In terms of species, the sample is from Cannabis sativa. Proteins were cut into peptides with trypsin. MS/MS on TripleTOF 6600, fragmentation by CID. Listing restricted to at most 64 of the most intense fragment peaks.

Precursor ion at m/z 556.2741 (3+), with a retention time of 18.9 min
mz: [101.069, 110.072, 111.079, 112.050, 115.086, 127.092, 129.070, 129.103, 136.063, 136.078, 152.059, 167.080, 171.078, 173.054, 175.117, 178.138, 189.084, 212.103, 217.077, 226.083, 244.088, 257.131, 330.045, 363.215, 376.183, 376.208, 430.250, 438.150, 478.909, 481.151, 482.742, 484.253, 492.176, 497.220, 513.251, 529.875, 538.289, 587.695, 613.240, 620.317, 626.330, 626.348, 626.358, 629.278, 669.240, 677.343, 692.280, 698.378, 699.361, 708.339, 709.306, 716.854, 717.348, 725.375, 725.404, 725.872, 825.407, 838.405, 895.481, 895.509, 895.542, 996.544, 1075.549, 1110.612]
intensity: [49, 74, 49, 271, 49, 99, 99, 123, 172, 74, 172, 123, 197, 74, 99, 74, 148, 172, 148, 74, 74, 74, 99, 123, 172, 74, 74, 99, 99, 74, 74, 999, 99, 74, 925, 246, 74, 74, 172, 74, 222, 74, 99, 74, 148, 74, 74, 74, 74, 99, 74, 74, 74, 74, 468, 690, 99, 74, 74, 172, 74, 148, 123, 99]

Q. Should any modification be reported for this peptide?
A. No, there is none to report.

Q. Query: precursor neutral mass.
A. (m/z − 1.00728) × 3 = 1665.800 Da.

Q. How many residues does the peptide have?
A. The peptide is 15 residues long.

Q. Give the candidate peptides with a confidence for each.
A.
* TDPNENTGIVIHNSR, very high, 99%

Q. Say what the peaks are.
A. 110.072 = imm. H | 175.117 = y(1) | 189.084 = a(2) | 257.131 = y(4)(2+) | 484.253 = y(13)(3+) | 513.251 = y(4) | 620.317 = y(11)(2+) | 626.330 = y(5) | 677.343 = y(12)(2+) | 716.854 = y(13)-18(2+) | 717.348 = y(13)-17(2+) | 725.404 = y(6) | 725.872 = y(13)(2+) | 895.509 = y(8) | 996.544 = y(9) | 1110.612 = y(10)